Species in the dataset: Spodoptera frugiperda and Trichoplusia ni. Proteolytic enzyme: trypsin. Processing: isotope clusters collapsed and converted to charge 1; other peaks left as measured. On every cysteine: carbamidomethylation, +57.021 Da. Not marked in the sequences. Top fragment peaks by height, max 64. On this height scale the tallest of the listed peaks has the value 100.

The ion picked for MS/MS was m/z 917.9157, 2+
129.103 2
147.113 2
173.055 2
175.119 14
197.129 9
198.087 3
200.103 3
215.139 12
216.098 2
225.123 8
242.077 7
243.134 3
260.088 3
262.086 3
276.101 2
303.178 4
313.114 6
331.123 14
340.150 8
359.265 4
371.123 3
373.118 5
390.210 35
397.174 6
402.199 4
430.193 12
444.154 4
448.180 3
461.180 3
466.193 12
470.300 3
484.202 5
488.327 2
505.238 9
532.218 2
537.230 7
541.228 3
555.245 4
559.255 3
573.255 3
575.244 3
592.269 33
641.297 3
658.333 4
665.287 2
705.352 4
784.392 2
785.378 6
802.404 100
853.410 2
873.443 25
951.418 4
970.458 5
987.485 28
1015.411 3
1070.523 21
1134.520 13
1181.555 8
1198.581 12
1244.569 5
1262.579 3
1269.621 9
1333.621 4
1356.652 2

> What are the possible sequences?
ELDGSAQM[Oxidation]NAPISDSQR, 99%

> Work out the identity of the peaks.
m/z 173.06: DG internal
m/z 175.12: y1+
m/z 198.09: SQ-H2O internal
m/z 200.10: AQ internal
m/z 215.14: a2+
m/z 216.10: SQ internal
m/z 225.12: b2-H2O+
m/z 242.08: DGS-H2O internal
m/z 243.13: b2+
m/z 260.09: DGS internal
m/z 262.09: M[Oxidation]N internal
m/z 276.10: QM[Oxidation] internal
m/z 303.18: y2+
m/z 313.11: DSQ-H2O internal
m/z 331.12: DSQ internal
m/z 340.15: b3-H2O+
m/z 390.21: y3+
m/z 397.17: b4-H2O+
m/z 461.18: AQM[Oxidation]N internal
m/z 484.20: b5-H2O+
m/z 505.24: y4+
m/z 555.25: b6-H2O+
m/z 559.26: y10-NH3++
m/z 573.26: b6+
m/z 575.24: y5-NH3+
m/z 592.27: y5+
m/z 705.35: y6+
m/z 784.39: y7-H2O+
m/z 785.38: y7-NH3+
m/z 802.40: y7+
m/z 873.44: y8+
m/z 970.46: y9-NH3+
m/z 987.49: y9+
m/z 1015.41: b10-H2O+
m/z 1070.52: y10-CH4SO+
m/z 1134.52: y10+
m/z 1198.58: y11-CH4SO+
m/z 1244.57: y11-H2O+
m/z 1262.58: y11+
m/z 1269.62: y12-CH4SO+
m/z 1333.62: y12+
m/z 1356.65: y13-CH4SO+